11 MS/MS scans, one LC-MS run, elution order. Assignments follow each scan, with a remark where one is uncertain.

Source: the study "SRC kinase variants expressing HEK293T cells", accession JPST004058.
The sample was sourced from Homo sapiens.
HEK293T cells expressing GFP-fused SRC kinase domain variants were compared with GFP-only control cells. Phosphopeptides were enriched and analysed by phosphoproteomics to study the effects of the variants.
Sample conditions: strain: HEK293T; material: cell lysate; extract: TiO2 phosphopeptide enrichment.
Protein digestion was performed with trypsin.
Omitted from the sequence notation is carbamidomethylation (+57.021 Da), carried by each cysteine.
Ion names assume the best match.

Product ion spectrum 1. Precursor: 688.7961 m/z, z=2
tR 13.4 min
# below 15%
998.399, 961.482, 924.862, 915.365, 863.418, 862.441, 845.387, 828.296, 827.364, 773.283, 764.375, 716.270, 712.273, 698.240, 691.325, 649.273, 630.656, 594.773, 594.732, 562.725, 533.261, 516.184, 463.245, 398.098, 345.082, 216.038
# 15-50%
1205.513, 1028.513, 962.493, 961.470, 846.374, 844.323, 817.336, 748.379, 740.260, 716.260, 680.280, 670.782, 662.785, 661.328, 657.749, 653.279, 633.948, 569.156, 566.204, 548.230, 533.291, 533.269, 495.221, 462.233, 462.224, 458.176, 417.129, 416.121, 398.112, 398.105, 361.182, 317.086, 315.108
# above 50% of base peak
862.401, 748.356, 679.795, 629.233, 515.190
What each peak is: 345.082 -> internal TY(+79.97) | 361.182 -> y3 | 398.112 -> b3-H2O | 416.121 -> b3 | 462.233 -> y4 | 515.190 -> b4 | 533.269 -> y5 | 629.233 -> b5 | 653.279 -> y11 2+ | 661.328 -> y6 | 679.795 -> parent-H2O 2+ | 680.280 -> parent-NH3 2+ | 716.260 -> b6 | 748.356 -> y7 | 844.323 -> b7 | 845.387 -> y8-NH3 | 862.401 -> y8 | 915.365 -> b8 | 961.470 -> y9 | 998.399 -> b9-H2O
Assignment: ATY(+79.97)VNSQATGER, probability 99%
Protein's organism: Homo sapiens

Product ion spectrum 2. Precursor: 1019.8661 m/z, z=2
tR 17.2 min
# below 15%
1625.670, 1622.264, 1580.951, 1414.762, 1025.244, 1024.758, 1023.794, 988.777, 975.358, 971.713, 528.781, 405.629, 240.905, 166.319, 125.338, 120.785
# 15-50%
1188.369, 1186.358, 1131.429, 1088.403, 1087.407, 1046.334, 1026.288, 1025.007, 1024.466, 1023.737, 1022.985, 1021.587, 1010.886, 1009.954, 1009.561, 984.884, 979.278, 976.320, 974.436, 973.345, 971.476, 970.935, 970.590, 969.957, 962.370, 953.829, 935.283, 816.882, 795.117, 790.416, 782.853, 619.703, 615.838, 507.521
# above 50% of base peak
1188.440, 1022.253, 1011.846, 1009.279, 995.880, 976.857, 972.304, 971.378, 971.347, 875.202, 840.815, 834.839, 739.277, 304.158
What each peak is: 304.158 -> y2 | 1131.429 -> y8 | 1186.358 -> b8
Assignment: Y(+79.97)DDYRDYDS(+79.97)PERER, probability 25% / YDDYRDY(+79.97)DS(+79.97)PERER, probability 15% / YDDY(+79.97)RDYDS(+79.97)PERER, probability 15%

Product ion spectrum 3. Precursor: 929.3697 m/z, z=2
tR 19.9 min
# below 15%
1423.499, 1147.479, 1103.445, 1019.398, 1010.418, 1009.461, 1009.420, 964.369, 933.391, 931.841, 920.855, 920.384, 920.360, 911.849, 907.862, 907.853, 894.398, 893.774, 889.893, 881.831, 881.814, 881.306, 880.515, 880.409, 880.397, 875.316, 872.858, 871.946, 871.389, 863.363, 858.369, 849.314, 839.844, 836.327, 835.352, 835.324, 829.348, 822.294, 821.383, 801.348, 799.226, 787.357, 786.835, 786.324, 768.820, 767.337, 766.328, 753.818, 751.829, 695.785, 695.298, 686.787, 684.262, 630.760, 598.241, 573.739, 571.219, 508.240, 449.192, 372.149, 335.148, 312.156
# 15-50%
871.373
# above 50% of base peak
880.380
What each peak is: 335.148 -> y2 | 449.192 -> y3 | 573.739 -> y9 2+ | 630.760 -> y10 2+ | 695.298 -> y11 2+ | 751.829 -> y12 2+ | 766.328 -> y6 | 786.324 -> y13-H3PO4 2+ | 835.324 -> y13 2+ | 849.314 -> b7 | 880.380 -> parent-H3PO4 2+ | 894.398 -> y7 | 920.360 -> parent-H2O 2+ | 920.855 -> parent-NH3 2+ | 1009.420 -> y8
Assignment: TSS(+79.97)LENHDQMSVNCR, probability 90% / T(+79.97)SSLENHDQMSVNCR, probability 5%
Protein's organism: Homo sapiens

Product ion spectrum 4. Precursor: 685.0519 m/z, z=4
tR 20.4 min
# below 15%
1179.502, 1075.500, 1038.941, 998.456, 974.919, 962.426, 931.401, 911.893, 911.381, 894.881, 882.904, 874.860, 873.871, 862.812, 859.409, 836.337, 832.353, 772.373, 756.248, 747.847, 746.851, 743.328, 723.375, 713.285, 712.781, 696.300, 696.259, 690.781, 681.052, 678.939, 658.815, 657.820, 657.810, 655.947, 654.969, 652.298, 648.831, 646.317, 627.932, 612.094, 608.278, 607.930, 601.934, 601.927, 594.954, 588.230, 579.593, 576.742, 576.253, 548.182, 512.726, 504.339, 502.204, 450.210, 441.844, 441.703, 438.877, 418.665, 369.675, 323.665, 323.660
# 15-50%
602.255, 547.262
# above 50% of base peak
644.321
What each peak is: 418.665 -> b7-H2O 2+ | 441.844 -> b12 3+ | 450.210 -> y4 | 547.262 -> y5 | 607.930 -> b18 3+ | 644.321 -> y6 | 655.947 -> b20 3+ | 712.781 -> b13 2+ | 713.285 -> b13 2+ M+1 | 747.847 -> b15-H3PO4 2+ | 772.373 -> y7 | 832.353 -> b16 2+ | 836.337 -> b7-H2O | 859.409 -> y8 | 873.871 -> b17-H2O 2+ | 911.381 -> b18 2+ | 931.401 -> b19-NH3 2+ | 974.919 -> b20-NH3 2+ | 998.456 -> b21-H3PO4 2+ | 1038.941 -> b21-NH3 2+ | 1179.502 -> b24-NH3 2+
Assignment: RKSEDGT(+79.97)PAEDGTPAATGGSQPPSMGR, probability 40% / RKS(+79.97)EDGTPAEDGTPAATGGSQPPSMGR, probability 30% / RKSEDGTPAEDGT(+79.97)PAATGGSQPPSMGR, probability 20%
Protein's organism: Homo sapiens

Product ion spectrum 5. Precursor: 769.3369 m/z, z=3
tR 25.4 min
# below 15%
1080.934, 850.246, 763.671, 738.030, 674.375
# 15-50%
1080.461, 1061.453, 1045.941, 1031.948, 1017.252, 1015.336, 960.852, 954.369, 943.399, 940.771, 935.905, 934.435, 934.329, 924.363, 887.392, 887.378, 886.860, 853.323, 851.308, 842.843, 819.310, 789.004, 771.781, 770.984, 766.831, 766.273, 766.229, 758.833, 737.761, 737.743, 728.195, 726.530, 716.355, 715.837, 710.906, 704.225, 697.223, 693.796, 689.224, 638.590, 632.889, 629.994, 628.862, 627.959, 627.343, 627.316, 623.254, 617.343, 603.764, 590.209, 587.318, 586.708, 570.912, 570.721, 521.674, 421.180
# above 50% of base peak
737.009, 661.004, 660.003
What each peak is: 421.180 -> y3 | 763.671 -> parent-NH3 3+ | 842.843 -> y14 2+ | 886.860 -> b16 2+ | 943.399 -> b17 2+ | 1061.453 -> y18 2+ | 1080.461 -> b19 2+
Assignment: SPPRPSPGGLHY(+79.97)SDEDICNK, probability 80% / SPPRPSPGGLHYS(+79.97)DEDICNK, probability 5%
Protein's organism: Homo sapiens

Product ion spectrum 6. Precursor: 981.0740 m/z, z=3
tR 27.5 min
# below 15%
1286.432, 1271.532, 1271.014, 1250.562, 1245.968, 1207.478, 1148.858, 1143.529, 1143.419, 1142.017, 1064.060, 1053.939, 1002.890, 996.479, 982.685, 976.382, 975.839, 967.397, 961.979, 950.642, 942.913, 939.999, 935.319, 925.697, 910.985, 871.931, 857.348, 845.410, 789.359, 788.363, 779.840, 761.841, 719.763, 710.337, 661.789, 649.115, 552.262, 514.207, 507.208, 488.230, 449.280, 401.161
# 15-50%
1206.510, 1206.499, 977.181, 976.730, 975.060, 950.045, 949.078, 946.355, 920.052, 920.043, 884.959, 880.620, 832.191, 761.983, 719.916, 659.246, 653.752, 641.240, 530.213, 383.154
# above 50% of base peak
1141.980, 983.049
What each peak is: 383.154 -> b4-H2O | 401.161 -> b4 | 488.230 -> y8 2+ | 530.213 -> b5 | 552.262 -> y10 2+ | 641.240 -> b6-H2O | 659.246 -> b6 | 857.348 -> b8 | 975.060 -> parent-H2O 3+ | 1141.980 -> y21 2+ | 1206.499 -> y22 2+ | 1271.014 -> y23 2+
Assignment: EGDVEEPTDDSLPT(+79.97)TGDAGGREPMEEK, probability 20% / EGDVEEPTDDSLPTT(+79.97)GDAGGREPMEEK, probability 20% / EGDVEEPTDDS(+79.97)LPTTGDAGGREPMEEK, probability 15%

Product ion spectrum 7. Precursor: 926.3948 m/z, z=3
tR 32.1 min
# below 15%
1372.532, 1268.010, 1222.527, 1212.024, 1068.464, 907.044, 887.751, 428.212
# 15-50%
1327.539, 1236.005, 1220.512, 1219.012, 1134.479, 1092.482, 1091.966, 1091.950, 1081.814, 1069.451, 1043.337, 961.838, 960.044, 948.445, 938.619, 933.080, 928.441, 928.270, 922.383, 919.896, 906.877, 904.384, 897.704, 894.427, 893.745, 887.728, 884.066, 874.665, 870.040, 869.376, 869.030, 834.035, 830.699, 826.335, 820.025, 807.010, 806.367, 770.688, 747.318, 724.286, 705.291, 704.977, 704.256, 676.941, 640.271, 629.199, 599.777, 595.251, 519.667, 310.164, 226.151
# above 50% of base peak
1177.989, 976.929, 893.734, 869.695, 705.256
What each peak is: 595.251 -> y5 | 640.271 -> b6 | 747.318 -> y12 2+ | 806.367 -> y14-H3PO4 2+ | 826.335 -> b8 | 869.030 -> y22 3+ | 893.734 -> parent-H3PO4 3+ | 1068.464 -> b10 | 1069.451 -> y18 2+ | 1091.966 -> b19 2+
Assignment: TAHNSEADLEESFNEHELEPSS(+79.97)PK, probability 75% / TAHNSEADLEESFNEHELEPS(+79.97)SPK, probability 15%
Protein's organism: Homo sapiens

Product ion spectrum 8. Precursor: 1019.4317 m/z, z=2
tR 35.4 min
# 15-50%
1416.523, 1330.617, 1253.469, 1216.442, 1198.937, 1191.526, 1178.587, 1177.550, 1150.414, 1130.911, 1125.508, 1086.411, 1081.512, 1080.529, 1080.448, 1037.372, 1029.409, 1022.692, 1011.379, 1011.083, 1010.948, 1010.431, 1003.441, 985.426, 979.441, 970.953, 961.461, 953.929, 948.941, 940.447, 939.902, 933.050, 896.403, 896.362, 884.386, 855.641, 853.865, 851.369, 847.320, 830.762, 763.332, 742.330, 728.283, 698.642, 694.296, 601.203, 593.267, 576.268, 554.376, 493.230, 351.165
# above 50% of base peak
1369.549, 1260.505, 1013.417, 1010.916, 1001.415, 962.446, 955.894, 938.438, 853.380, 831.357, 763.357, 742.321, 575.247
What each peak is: 351.165 -> a3 | 575.247 -> b5-H2O | 593.267 -> b5 | 694.296 -> b6 | 742.321 -> y6 | 763.332 -> b7-H3PO4 | 938.438 -> y8 | 1010.431 -> parent-H2O 2+ | 1010.916 -> parent-NH3 2+ | 1011.379 -> b9-H2O | 1029.409 -> b9 | 1080.529 -> y10 | 1177.550 -> y11
Assignment: QSYVDTS(+79.97)PAAPVSYADMR, probability 80% / QSYVDT(+79.97)SPAAPVSYADMR, probability 10%
Protein's organism: Homo sapiens

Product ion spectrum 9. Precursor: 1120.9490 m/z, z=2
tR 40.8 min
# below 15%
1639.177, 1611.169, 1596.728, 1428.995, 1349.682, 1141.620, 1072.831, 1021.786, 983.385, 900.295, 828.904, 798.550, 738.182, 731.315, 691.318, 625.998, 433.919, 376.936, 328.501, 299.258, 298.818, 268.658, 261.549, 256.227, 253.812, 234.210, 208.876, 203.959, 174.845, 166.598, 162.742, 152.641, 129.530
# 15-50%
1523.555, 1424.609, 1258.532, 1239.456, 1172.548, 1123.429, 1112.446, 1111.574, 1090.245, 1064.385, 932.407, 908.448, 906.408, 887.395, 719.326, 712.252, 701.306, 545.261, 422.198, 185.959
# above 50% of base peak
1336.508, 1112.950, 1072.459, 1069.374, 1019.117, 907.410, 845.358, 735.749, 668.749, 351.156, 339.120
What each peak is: 668.749 -> y11 2+ | 701.306 -> b8-H2O | 719.326 -> b8 | 887.395 -> b9-H2O | 1112.446 -> parent-NH3 2+ | 1112.950 -> parent-NH3 2+ M+1 | 1172.548 -> b12 | 1239.456 -> y10 | 1336.508 -> y11 | 1424.609 -> y12-H3PO4
Assignment: SSATSGDIWPGLSAY(+79.97)DNS(+79.97)PR, probability 35% / SSATSGDIWPGLS(+79.97)AYDNS(+79.97)PR, probability 20% / SSATSGDIWPGLS(+79.97)AY(+79.97)DNSPR, probability 5%

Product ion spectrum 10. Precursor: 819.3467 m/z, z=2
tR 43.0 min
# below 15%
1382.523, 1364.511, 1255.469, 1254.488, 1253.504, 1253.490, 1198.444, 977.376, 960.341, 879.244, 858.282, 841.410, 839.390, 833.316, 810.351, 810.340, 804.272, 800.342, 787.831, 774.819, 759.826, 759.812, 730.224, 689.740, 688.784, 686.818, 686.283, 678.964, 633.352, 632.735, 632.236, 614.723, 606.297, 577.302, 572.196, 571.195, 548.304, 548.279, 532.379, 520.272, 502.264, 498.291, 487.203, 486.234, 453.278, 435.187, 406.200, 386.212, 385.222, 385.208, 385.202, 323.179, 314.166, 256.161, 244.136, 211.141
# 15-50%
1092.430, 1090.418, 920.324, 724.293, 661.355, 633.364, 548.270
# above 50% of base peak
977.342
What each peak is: 256.161 -> b3 | 385.208 -> b4 | 406.200 -> internal LEY | 520.272 -> a5 | 548.270 -> b5 | 571.195 -> y4 | 633.364 -> a6 | 661.355 -> b6 | 724.293 -> b12 2+ | 759.812 -> b13 2+ | 774.819 -> y13-H2O 2+ | 810.340 -> parent-H2O 2+ | 920.324 -> y7 | 977.342 -> y8 | 1090.418 -> y9 | 1253.490 -> y10 | 1254.488 -> y10 M+1 | 1364.511 -> y11-H2O | 1382.523 -> y11
Assignment: AALEYLGSFDHY(+79.97)AT, probability 99%
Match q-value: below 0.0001

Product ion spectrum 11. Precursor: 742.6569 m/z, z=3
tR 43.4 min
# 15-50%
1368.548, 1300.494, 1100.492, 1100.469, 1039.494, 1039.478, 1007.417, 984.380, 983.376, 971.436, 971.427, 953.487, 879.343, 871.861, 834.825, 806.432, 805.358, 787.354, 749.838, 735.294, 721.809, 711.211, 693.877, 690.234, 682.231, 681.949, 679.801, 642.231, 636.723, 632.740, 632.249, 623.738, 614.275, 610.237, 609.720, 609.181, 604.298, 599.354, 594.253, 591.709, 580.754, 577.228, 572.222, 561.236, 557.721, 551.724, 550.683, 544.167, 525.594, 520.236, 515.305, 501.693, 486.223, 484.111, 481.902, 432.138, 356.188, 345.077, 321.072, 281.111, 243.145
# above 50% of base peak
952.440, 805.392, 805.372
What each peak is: 520.236 -> y9 2+ | 599.354 -> b5 | 604.298 -> y5 | 787.354 -> y7-H2O | 805.372 -> y7 | 952.440 -> y8 | 971.427 -> b7 | 1007.417 -> y16 2+ | 1039.478 -> y9 | 1100.469 -> b8
Assignment: IVSWLEY(+79.97)ESSFSNEEAQK, probability 90%
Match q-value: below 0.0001
Protein's organism: Homo sapiens